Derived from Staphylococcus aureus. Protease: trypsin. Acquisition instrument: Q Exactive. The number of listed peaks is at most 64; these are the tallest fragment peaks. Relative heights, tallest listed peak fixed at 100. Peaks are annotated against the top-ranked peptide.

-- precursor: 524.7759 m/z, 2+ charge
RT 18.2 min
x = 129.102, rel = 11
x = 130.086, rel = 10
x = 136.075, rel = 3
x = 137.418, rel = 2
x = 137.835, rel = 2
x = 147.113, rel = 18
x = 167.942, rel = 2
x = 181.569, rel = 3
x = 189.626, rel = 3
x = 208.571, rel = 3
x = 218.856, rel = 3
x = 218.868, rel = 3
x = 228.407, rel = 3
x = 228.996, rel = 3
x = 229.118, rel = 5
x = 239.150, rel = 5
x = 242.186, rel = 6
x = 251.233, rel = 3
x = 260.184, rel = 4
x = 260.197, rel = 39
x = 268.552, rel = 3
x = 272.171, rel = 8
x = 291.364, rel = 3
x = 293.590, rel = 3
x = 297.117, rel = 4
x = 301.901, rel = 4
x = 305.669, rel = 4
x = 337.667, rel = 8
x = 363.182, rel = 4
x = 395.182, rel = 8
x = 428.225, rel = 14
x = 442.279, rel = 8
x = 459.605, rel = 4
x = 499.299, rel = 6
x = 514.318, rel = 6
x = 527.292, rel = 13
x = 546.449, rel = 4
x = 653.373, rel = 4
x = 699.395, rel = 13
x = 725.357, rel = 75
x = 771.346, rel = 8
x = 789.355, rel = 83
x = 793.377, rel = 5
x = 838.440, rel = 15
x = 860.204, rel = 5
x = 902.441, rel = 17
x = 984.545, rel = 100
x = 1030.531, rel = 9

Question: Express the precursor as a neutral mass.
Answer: Take the m/z, subtract 1.00728, multiply what remains by 2, and you get 1047.537 Da.

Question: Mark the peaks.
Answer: 147.113 = y(1)+ | 260.197 = y(2)+ | 793.377 = y(7)+ | 428.225 = b(4)+ | 527.292 = b(5)+ | 337.667 = b(6)++ | 789.355 = b(7)+ | 395.182 = b(7)++ | 902.441 = b(8)+ | 129.102 = y(1)-H2O+ | 130.086 = y(1)-NH3+ | 242.186 = y(2)-H2O+ | 239.150 = b(2)-NH3+ | 725.357 = b(7)-CH4SO+ | 771.346 = b(7)-H2O+ | 838.440 = b(8)-CH4SO+ | 499.299 = a(5)+

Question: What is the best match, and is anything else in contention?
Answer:
  VRGDVM(+15.99)DLK (prob. 99%)

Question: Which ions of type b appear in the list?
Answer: b4, b5, b6, b7 and b8.

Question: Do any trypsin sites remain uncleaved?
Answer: The enzyme failed to cut after R2, giving a count of 1.

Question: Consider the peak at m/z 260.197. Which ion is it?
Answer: The peak at m/z 260.197 belongs to y(2)+, i.e. the last 2 residues (LK), charge 1+.

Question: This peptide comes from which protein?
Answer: L-lactate dehydrogenase 1 (ldh1, P65255), residues 44 to 52.